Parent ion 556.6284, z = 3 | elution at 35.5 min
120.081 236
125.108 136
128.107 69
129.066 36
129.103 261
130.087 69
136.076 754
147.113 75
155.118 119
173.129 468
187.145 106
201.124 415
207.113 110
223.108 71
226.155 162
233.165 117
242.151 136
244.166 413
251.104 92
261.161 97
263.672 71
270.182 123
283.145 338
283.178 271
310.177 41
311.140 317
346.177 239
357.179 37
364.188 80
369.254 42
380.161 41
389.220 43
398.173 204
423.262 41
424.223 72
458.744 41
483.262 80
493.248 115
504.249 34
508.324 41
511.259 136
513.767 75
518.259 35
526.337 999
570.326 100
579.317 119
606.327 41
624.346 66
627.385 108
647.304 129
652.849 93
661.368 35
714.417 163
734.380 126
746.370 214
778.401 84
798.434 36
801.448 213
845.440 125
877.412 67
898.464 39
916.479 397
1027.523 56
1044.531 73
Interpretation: LSYFLQN[Deamidated]SSTPGKPK (prob. 0.99)
PTMs: deamidation on N7
Elemental formula: C76H118N18O24
Calculated monoisotopic mass: 1666.8566 Da
Mass error: +4.0 ppm
Share of listed intensity explained: 82%
Cleavages seen: 11 of 14
Source protein: Regulator of G-protein signaling 2 (RGS2, P41220)
Residues: 45-59
Peak annotations:
y1	147.113
y2	244.166
y5	526.337
y5^2	263.672
y6	627.385
y7	714.417
y8	801.448
y9	916.479
y9^2	458.744
y10	1044.531
y11^2	579.317
y12^2	652.849
y13^2	734.380
b2	201.124
b3	364.188
b4	511.259
b5	624.346
y1-18	129.103
y1-17	130.087
y2-18	226.155
y9-18	898.464
y10-18^2	513.767
b3-18	346.177
b4-18	493.248
b5-18	606.327
a2	173.129
a4	483.262
int SY-28	223.108
int FL-28	233.165
int LQ	242.151
int SY	251.104
int FL	261.161
int YF-28	283.145
int PGK	283.178
int YF	311.140
int LQN[Deamidated]	357.179
int SYF-18	380.161
int FLQ	389.220
int SYF	398.173
int YFL	424.223
int FLQN[Deamidated]	504.249
Imm-F	120.081
Imm-Y	136.076

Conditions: Material from Homo sapiens was analysed. The proteins underwent trypsin digestion. Ions fragmented via HCD.